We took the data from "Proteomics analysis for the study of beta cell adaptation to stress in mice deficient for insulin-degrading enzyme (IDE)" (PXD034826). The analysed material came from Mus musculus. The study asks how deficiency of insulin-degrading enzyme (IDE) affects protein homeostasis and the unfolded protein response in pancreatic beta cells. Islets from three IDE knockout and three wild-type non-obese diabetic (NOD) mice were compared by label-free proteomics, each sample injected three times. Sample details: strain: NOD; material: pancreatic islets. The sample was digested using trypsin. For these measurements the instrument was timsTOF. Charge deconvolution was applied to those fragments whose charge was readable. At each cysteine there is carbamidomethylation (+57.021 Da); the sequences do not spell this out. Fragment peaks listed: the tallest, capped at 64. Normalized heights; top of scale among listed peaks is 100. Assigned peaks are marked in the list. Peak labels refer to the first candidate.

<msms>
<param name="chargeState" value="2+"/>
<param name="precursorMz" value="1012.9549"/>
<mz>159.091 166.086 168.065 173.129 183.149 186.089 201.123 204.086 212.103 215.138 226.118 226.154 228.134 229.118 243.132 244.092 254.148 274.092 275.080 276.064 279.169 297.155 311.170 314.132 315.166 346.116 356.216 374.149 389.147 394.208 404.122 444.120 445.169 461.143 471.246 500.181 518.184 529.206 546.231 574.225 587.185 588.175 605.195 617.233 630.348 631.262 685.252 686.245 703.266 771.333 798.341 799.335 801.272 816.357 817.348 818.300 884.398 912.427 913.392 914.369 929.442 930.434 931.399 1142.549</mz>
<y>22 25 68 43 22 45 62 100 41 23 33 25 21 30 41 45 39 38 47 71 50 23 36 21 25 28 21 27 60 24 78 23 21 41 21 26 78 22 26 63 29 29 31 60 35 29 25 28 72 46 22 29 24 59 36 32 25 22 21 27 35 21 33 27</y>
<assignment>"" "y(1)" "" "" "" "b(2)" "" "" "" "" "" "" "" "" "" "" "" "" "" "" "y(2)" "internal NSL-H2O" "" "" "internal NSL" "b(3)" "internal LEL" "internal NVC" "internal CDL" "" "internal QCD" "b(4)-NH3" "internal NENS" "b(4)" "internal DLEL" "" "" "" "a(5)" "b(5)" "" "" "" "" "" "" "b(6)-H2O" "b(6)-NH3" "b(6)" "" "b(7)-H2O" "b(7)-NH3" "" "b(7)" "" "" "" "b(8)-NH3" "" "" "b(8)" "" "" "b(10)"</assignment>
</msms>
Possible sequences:
  GQCDLELINVCNENSLF, almost certain, 99%
Mods: only the fixed ones
Precursor mass error: -1.3 ppm
Explained intensity: 38%
Cleavages seen: 10 of 16
Neutral mass: 2023.895 Da
Cleavage: one end was not made by the enzyme
Stretches of unproven order: G1-Q2, N9-V10, C11-S15